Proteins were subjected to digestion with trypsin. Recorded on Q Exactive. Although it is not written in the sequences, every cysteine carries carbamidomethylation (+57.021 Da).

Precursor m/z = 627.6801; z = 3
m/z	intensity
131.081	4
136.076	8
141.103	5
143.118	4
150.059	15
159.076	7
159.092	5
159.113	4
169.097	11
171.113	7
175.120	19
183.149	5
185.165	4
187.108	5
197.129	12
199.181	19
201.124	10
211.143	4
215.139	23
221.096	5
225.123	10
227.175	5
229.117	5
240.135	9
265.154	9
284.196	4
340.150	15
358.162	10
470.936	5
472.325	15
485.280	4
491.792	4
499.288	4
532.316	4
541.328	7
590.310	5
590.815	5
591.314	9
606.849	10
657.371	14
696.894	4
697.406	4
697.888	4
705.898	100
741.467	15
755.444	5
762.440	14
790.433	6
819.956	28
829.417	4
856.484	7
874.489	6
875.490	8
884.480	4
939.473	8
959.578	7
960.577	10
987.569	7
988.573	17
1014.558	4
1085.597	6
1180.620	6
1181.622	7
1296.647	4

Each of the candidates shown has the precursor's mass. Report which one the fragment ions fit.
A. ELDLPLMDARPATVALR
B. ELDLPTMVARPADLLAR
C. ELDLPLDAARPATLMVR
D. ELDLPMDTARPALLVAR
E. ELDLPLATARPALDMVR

It's B: ELDLPTMVARPADLLAR.

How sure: very high, 99%
Assignments: 141.103 int(PA-28) | 143.118 int(VA-28) | 169.097 int(PA) | 171.113 int(VA) | 175.120 y1 | 183.149 int(LP-28) | 199.181 int(LL-28) | 201.124 int(LD-28) | 211.143 int(LP) | 215.139 a2 | 225.123 b2-18 | 227.175 int(LL) | 229.117 int(LD) | 340.150 b3-18 | 358.162 b3 | 472.325 y4 | 491.792 y9(2+) | 532.316 y10-18(2+) | 541.328 y10(2+) | 606.849 y11(2+) | 657.371 y12(2+) | 696.894 y13-18(2+) | 705.898 y13(2+) | 755.444 y7 | 762.440 y14(2+) | 819.956 y15(2+)